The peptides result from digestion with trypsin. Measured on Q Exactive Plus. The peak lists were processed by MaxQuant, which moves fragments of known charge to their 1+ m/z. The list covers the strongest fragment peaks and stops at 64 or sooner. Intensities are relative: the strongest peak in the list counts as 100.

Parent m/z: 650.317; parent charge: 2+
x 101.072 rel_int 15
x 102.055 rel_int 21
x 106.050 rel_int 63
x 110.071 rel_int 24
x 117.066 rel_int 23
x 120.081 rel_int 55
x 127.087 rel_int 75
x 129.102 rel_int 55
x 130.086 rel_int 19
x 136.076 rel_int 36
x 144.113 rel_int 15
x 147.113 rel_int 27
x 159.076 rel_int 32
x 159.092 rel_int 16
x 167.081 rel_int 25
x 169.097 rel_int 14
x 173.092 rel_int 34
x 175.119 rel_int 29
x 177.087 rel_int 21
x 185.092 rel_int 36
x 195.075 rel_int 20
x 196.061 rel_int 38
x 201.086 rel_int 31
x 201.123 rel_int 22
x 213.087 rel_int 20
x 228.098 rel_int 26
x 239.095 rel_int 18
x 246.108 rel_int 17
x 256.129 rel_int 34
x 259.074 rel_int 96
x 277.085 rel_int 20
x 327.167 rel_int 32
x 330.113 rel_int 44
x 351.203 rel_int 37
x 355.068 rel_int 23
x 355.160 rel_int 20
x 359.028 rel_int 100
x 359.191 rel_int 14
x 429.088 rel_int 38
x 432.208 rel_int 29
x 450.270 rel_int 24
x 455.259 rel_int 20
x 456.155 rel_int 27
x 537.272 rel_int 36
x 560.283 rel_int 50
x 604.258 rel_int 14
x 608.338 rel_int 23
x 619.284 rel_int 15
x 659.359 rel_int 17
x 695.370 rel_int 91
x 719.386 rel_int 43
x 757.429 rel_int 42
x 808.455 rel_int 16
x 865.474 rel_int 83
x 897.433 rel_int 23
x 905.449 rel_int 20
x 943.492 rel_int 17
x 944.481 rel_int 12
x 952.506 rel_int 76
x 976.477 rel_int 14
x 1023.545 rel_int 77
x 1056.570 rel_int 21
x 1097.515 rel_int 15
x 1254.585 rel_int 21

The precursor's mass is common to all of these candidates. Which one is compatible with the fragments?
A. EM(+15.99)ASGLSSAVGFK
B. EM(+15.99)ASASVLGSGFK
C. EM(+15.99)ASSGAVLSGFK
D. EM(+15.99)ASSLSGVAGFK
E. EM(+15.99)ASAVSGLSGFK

(A)
The b and y ion matches total 10 for A, 7 for B, 6 for C, 6 for D and 8 for E.

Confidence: 0.99
Peak labels: 102.055 a1, 120.081 Imm-F, 129.102 y1-H2O, 130.086 y1-NH3, 147.113 y1, 213.087 b2-CH4SO, 228.098 internal-SSA-H2O, 246.108 internal-SSA, 259.074 b2-H2O, 277.085 b2, 330.113 b3-H2O, 351.203 y3, 359.191 internal-LSSA, 450.270 y4, 608.338 y6, 695.370 y7, 808.455 y8, 865.474 y9, 952.506 y10, 1023.545 y11